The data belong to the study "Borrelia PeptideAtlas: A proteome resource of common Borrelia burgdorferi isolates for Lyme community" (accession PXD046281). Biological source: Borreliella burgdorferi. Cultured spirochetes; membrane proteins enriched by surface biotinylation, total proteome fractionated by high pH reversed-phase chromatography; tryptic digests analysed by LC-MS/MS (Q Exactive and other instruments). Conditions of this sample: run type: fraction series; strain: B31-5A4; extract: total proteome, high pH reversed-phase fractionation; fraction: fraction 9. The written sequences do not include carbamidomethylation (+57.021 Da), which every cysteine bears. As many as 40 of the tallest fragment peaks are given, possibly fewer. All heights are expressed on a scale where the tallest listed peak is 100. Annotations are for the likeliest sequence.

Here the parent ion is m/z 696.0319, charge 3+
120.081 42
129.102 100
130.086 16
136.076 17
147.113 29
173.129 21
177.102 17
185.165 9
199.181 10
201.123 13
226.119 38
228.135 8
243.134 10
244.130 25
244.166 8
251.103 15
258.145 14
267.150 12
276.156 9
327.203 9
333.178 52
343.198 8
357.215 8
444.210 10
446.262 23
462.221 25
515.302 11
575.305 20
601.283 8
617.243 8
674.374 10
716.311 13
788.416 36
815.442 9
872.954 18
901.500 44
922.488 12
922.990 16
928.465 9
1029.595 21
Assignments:
y1-H2O: 129.102
y1-NH3: 130.086
y1: 147.113
internal-LN: 228.135
b2: 243.134
internal-DK: 244.130
y2-H2O: 258.145
y2: 276.156
internal-LNV: 327.203
y3: 333.178
internal-VDK: 343.198
internal-EVK: 357.215
y4-H2O: 444.210
y4: 462.221
y9^2: 515.302
y5: 575.305
y6: 674.374
y7: 788.416
y14^2: 815.442
y15^2: 872.954
y8: 901.500
y16^2: 922.488
y16^2 M+1: 922.990
y9: 1029.595
Putative peptide: [Acetyl]-SLVDKEDEVKLNVIEGEK [strong, 90%]
Elemental formula: C90H152N22O34; Calculated monoisotopic mass: 2085.0841 Da; Backbone bonds with an ion: 12 of 17; Residues the ladder does not order: S1-L2, K5-V9